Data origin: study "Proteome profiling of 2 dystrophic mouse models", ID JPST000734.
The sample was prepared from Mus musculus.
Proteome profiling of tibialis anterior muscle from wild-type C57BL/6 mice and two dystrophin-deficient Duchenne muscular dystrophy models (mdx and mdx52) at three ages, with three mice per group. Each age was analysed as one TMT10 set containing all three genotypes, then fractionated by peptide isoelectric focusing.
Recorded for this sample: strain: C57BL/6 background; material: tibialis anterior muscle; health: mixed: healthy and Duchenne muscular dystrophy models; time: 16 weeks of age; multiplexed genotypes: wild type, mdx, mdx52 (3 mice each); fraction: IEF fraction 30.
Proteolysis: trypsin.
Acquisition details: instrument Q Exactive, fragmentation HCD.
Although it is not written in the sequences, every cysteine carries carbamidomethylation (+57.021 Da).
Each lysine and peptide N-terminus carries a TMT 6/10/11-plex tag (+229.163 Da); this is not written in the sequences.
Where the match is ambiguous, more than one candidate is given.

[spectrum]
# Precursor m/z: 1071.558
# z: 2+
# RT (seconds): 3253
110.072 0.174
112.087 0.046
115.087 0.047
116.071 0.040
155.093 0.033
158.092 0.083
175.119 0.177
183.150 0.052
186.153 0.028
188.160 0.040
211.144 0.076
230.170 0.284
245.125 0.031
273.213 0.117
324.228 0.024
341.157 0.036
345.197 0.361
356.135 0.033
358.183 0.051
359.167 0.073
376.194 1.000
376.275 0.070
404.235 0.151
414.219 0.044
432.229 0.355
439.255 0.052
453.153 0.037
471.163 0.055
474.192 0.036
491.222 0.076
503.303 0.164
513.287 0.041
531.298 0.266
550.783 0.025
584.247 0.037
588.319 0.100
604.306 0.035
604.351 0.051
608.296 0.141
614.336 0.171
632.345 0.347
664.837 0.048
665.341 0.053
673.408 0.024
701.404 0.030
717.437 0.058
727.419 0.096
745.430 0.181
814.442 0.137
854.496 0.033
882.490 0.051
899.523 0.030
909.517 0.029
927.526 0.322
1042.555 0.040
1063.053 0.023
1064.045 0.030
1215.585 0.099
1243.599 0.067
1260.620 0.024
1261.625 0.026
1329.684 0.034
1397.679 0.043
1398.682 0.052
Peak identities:
y1 +R: 175.119
y4 +GGS: 376.194
y5 +D: 491.222
y6 +I: 604.306
y8 +PL: 814.442
y9 +L: 927.526
y10 +D: 1042.555
y11 +W[Dioxidation]: 1260.620
y12 +H: 1397.679
b1 +D: 345.197
b2 +S: 432.229
b3 +V: 531.298
b4 +T: 632.345
b5 +L: 745.430
b6 +H: 882.490
b8 +W[Dioxidation]D: 1215.585
b8^2+: 608.296
b9^2+ +L: 664.837
y1-NH3: 158.092
y2-NH3: 245.125
y4-H2O: 358.183
y4-NH3: 359.167
y5-NH3: 474.192
y9-H2O: 909.517
y11-NH3: 1243.599
b2-H2O: 414.219
b3-H2O: 513.287
b4-H2O: 614.336
b5-H2O: 727.419
a2: 404.235
a3: 503.303
a4: 604.351
a5: 717.437
a6: 854.496
int. LP-CO: 183.150
int. LP: 211.144
int. LPL: 324.228
int. HW[Dioxidation]: 356.135
int. DLPL: 439.255
int. HW[Dioxidation]D: 471.163
int. LHW[Dioxidation]D: 584.247
H immonium: 110.072
R-NH3 immonium: 112.087
cleaved tag: 230.170
b9^2+ isotope: 665.341
y11 isotope: 1261.625
y12 isotope: 1398.682
Proposed sequence: DSVTLHW[Dioxidation]DLPLIDGGSR (90%)
Calculated monoisotopic mass: 2141.0956 Da; Explained intensity: 89%; Source protein: Titin (Ttn, A2ASS6); Position in protein: 22671-22687; Species: Mus musculus; Precursor neutral mass: 2141.101 Da; Stretches of unproven order: P10-L11, G14-S16